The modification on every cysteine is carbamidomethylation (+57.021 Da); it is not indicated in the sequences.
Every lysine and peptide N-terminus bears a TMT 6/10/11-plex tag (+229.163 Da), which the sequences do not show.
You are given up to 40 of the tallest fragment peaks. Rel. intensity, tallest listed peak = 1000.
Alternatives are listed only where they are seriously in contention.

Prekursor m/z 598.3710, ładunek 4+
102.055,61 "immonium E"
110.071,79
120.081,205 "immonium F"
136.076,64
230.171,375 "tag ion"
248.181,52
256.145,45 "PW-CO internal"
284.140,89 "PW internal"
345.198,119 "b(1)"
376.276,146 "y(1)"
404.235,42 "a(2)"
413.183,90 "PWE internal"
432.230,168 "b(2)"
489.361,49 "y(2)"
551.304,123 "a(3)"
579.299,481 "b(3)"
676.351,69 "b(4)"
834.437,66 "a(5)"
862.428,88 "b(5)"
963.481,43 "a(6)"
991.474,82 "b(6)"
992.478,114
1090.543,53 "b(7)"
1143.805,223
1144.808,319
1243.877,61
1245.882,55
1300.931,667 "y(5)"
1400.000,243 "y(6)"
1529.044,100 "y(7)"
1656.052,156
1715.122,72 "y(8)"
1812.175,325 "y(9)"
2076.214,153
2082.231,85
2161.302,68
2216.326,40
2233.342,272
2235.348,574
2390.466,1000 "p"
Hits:
1. DSFPWEVPKKLK [0.99]
Elemental formula: C103[13C]16H188N20[15N]4O26; Mass error: +0.2 ppm; Protein match: S-adenosylmethionine synthase isoform type-2 (MAT2A, P31153); Protein positions: 383-394; Taxon: Homo sapiens; Neutral mass: 2389.455 Da

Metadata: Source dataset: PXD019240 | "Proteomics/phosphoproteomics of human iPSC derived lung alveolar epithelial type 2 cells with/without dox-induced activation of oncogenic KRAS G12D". In terms of species, the sample is from Homo sapiens. Sample conditions: strain: iPSC line with NKX2-1 GFP and SFTPC tdTomato reporters; material: iPSC-derived alveolar epithelial type 2 cells; genotype: doxycycline-inducible KRAS G12D in AAVS1; extract: whole proteome; tmt mix: doxycycline vs vehicle. Enzyme used for proteolysis: trypsin. MS instrument: Q Exactive HF-X. Note that fragments of known charge are reported as if singly charged.